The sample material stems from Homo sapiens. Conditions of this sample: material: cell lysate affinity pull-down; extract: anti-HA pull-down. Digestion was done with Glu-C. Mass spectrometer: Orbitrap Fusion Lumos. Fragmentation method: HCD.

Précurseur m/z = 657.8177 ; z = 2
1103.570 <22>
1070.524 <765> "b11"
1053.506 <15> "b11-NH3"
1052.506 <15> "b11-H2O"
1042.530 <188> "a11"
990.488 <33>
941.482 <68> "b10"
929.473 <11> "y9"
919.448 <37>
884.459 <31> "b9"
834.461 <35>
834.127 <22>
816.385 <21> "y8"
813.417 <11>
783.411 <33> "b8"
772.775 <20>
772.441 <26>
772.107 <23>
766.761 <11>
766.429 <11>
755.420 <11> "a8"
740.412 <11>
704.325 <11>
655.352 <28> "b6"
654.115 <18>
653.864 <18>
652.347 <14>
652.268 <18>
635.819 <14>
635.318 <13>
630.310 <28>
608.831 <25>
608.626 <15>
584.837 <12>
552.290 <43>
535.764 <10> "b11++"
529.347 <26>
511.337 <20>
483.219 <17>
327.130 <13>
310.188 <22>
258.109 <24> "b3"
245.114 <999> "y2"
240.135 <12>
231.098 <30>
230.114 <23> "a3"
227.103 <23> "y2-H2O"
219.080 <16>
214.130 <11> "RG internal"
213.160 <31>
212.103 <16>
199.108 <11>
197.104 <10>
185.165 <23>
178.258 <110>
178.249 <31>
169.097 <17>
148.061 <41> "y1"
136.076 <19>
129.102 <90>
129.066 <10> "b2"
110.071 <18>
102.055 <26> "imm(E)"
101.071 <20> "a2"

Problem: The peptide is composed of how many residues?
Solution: 13 residues in total.

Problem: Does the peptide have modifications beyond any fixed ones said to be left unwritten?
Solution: No, there is none to report.

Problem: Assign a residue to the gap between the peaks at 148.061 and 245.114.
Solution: The match is proline (P): gap 97.053, residue mass 97.053.

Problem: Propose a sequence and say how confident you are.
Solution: AGEQLRGATGEPE
Match probability: 99%

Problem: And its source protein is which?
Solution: Nucleolar protein 6 (NOL6, Q9H6R4), residues 6 to 18.

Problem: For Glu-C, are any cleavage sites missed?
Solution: 1 altogether: after E3.